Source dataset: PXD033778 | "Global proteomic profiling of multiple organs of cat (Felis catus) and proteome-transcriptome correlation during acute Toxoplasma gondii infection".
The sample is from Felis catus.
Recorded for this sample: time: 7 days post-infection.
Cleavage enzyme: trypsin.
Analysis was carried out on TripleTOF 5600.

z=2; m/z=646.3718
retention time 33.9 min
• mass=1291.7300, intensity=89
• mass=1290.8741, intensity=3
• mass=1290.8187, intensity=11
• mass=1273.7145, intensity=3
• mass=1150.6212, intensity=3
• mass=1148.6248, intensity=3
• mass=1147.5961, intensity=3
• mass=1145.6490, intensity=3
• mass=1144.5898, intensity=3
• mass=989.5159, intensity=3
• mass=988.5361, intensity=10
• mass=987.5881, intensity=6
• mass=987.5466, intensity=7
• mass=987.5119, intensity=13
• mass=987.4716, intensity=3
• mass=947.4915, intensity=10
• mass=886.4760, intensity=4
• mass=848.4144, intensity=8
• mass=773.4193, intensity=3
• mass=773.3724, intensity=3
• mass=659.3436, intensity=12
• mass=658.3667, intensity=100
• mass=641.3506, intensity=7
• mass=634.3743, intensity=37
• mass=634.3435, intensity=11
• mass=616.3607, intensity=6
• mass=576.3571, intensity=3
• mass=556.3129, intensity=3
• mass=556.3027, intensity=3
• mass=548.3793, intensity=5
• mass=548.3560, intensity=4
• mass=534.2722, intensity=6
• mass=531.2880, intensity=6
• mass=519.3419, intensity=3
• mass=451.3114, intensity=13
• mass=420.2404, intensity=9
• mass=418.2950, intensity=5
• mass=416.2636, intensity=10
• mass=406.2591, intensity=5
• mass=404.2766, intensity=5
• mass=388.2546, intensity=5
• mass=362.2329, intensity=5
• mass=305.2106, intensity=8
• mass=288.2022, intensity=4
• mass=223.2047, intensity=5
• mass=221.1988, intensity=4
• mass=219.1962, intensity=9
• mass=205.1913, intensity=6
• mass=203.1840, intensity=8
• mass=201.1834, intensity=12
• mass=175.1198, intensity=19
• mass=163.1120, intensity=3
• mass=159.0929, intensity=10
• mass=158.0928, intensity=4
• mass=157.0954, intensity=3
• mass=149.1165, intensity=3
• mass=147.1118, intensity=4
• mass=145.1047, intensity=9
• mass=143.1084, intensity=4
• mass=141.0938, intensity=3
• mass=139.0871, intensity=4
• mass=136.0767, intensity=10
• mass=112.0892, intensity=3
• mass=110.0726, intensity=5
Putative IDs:
* (+304.21)-TLDPSWLR: probable, 90%
Modifications: an iTRAQ 8-plex tag on the N-terminus
Theoretical neutral mass: 1290.7239 Da
Mass error: +4.0 ppm
Measured neutral mass: 1290.729 Da
Fragment annotation: 658.3667 y5, 1291.7300 precursor, 634.3743 b3, 175.1198 y1, 159.0929 Imm-W, 305.2106 intact tag, 616.3607 b3-H2O, 406.2591 b1, 886.4760 y7, 158.0928 y1-NH3, 288.2022 y2, 519.3419 b2